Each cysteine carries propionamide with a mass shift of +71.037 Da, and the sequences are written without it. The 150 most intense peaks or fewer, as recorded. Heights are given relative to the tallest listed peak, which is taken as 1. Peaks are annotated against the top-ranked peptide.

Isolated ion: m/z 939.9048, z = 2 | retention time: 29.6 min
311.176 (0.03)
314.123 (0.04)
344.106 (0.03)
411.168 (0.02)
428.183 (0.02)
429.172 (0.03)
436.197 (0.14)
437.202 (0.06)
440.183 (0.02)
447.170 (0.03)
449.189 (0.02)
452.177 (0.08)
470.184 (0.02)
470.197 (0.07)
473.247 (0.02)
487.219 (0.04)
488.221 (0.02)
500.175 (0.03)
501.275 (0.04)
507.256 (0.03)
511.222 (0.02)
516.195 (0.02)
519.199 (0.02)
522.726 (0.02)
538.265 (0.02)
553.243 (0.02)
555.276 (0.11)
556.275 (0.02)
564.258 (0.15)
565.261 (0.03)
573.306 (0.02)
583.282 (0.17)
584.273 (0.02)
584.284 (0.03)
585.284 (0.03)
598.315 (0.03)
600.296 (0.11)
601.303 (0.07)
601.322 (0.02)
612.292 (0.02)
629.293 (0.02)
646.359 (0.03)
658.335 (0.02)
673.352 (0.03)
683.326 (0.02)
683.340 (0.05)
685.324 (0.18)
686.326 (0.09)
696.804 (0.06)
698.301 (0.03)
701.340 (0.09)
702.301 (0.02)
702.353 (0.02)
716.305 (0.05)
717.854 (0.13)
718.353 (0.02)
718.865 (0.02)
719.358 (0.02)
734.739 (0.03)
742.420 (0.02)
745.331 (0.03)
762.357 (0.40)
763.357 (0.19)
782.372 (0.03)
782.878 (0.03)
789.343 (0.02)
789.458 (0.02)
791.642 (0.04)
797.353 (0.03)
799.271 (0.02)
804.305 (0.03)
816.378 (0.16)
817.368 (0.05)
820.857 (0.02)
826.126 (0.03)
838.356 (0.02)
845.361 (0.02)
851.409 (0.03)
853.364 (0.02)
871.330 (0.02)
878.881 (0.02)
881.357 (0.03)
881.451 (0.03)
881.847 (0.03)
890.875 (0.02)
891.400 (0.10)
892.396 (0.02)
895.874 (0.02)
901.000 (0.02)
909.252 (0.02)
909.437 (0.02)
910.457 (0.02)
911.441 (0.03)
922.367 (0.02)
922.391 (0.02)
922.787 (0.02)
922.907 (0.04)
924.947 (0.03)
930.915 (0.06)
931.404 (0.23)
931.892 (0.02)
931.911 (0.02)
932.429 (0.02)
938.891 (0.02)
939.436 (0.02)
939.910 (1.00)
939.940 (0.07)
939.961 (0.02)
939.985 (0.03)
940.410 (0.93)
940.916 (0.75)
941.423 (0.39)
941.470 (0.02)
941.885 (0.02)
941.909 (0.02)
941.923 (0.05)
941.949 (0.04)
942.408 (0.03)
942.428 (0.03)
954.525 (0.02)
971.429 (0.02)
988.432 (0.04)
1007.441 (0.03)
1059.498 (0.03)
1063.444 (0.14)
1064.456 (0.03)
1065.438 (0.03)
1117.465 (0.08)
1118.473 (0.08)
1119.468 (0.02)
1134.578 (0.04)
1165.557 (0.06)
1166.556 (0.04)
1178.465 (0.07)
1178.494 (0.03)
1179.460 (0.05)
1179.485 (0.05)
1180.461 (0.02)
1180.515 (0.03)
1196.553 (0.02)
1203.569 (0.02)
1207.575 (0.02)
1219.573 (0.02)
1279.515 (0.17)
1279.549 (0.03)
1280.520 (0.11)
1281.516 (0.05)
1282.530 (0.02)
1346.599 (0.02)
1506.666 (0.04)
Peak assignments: [(436.197, "y3 +CSR"), (564.258, "y4 +Q"), (762.357, "y6 +PT"), (891.400, "y7 +E"), (1063.444, "y9 +GD"), (1178.465, "y10 +N[+0.9840]"), (1279.515, "y11 +T"), (696.804, "y12++ +L"), (1506.666, "y13 +N"), (797.353, "y14++ +S"), (487.219, "b5"), (600.296, "b6 +L"), (701.340, "b7 +T"), (816.378, "b8 +N[+0.9840]"), (988.432, "b10 +GD"), (1117.465, "b11 +E"), (745.331, "y6-NH3"), (853.364, "y15-NH3++"), (881.357, "y16-H2O++"), (881.847, "y16-NH3++"), (470.184, "b5-NH3"), (583.282, "b6-NH3"), (683.340, "b7-H2O"), (673.352, "a7"), (930.915, "prec-H2O++"), (931.404, "prec-NH3++"), (939.910, "prec++"), (437.202, "y3 iso1"), (488.221, "b5 iso1"), (565.261, "y4 iso1"), (584.284, "b6-NH3 iso1"), (601.303, "b6 iso1"), (763.357, "y6 iso1"), (892.396, "y7 iso1"), (931.911, "prec-NH3++ iso1"), (1064.456, "y9 iso1"), (1118.473, "b11 iso1"), (1119.468, "b11 iso2"), (1179.460, "y10 iso1"), (1180.461, "y10 iso2"), (1280.520, "y11 iso1"), (1281.516, "y11 iso2"), (1282.530, "y11 iso3")]
What it could be:
1. VGESNLTN[+0.9840]GDEPTQCSR (confidence 0.90)
Mods: deamidation on N8
Monoisotopic mass: 1877.8061 Da
Matched intensity: 45%
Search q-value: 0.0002
Protein: MMS19 nucleotide excision repair protein homolog (MMS19, Q96T76)
Position in protein: 535-551
Measured neutral mass: 1877.795 Da
Order taken from the database: V1-E3, G9-D10, P12-T13, C15-R17

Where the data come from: Source organism: Homo sapiens. Experimental condition: material: cerebral cortex; clinical group: Alzheimer disease; extract: sarkosyl-insoluble fraction. Protease for the digest: trypsin. The instrument used was timsTOF Pro.